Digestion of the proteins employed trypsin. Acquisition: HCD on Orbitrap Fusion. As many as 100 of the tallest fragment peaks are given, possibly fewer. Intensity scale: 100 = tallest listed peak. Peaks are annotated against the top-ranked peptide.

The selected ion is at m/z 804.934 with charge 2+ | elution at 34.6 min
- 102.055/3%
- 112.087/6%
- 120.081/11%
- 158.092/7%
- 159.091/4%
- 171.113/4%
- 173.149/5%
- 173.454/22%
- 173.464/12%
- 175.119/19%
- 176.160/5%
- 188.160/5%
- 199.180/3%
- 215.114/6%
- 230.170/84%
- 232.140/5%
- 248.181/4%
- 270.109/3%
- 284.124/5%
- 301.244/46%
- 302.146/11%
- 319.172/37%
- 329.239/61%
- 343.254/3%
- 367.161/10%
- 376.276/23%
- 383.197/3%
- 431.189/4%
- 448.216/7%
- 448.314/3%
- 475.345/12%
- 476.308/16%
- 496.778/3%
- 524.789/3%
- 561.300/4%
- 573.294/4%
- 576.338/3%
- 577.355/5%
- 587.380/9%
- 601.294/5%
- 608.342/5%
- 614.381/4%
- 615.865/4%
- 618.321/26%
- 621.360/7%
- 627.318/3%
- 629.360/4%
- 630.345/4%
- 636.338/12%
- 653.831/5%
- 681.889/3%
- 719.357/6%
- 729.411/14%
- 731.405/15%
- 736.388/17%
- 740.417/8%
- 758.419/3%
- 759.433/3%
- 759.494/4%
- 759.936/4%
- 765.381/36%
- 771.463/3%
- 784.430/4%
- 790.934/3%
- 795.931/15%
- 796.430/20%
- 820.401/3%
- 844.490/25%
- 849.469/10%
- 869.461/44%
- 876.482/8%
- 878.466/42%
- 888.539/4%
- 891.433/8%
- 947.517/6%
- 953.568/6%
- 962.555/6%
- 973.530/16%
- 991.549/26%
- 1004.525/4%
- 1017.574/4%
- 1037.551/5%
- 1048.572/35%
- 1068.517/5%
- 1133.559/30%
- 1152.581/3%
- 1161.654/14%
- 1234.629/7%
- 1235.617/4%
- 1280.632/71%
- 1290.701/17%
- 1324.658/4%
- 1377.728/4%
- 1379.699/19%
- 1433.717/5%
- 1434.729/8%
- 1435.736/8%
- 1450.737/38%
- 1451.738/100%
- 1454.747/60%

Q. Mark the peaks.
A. 102.055 = immonium E, 112.087 = immonium R-NH3, 120.081 = immonium F, 158.092 = y1-NH3, 171.113 = int. LG, 175.119 = y1, 215.114 = y2-NH3, 230.170 = whole tag, 232.140 = y2, 301.244 = a1, 302.146 = y3-NH3, 319.172 = y3, 329.239 = b1, 431.189 = y4-NH3, 448.216 = y4, 448.314 = a2, 476.308 = b2, 561.300 = y5, 601.294 = y6-NH3, 608.342 = a3, 618.321 = y6, 636.338 = b3, 731.405 = y7, 765.381 = b4, 795.931 = p-H2O^2+, 796.430 = p-NH3^2+, 844.490 = y8, 878.466 = b5, 973.530 = y9, 991.549 = b6, 1048.572 = b7, 1133.559 = y10, 1161.654 = b8, 1280.632 = y11, 1290.701 = b9, 1377.728 = b10

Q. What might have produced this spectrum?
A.
#1 [TMT6plex]-VFC[Carbamidomethyl]ELLGLESGR | 99%

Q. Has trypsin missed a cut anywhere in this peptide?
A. Zero.

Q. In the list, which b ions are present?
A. b1, b2, b3, b4, b5, b6, b7, b8, b9 and b10.

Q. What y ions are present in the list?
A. y1, y2, y3, y4, y5, y6, y7, y8, y9, y10 and y11.